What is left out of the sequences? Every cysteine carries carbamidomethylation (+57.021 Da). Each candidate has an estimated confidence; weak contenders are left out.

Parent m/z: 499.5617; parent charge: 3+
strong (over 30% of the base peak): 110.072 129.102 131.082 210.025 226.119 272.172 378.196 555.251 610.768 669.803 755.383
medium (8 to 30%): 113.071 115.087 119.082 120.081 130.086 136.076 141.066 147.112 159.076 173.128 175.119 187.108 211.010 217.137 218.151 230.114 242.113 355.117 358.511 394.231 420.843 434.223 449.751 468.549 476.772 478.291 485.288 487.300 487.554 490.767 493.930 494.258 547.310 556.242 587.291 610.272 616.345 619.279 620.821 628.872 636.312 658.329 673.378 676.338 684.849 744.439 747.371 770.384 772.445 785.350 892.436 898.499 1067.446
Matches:
#1 GTTQGCHPAWEPR (near certain)
Molecular formula: C63H93N21O20S
Monoisotopic mass: 1495.6626 Da
Matched intensity: 45%
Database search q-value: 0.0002
Protein: Zinc finger protein 8 (ZNF8, P17098)
Residues: 89-101
Order taken from the database: G1-T2, G5-C6, W10-E11
Fragment annotation: immonium H (110.072), a2 (131.082), b2-H2O (141.066), b2 (159.076), y1 (175.119), internal TQ (230.114), b3-H2O (242.113), y2 (272.172), internal GCH (355.117), y6(2+) (378.196), y9(2+) (555.251), y4 (587.291), y10-H2O(2+) (610.272), y10-NH3(2+) (610.768), y10(2+) (619.279), y5 (658.329), y11(2+) (669.803), y6 (755.383), y7 (892.436)

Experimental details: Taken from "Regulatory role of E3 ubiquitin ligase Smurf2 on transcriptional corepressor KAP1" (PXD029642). Species sampled: Homo sapiens. The study asks how the E3 ubiquitin ligase SMURF2 binds, ubiquitinates and regulates the transcriptional corepressor KAP1. FLAG-KAP1 was co-expressed in HEK293T cells with wild-type SMURF2, catalytically inactive SMURF2 (CG) or an empty MYC vector. FLAG-KAP1 complexes were immunoprecipitated and analysed by mass spectrometry to define the KAP1 interactome and its ubiquitination. Sample conditions: strain: HEK293T; material: cells; genotype: FLAG-KAP1 overexpression. Proteins were proteolysed with trypsin. The spectra come from Q Exactive, and fragmentation was by HCD.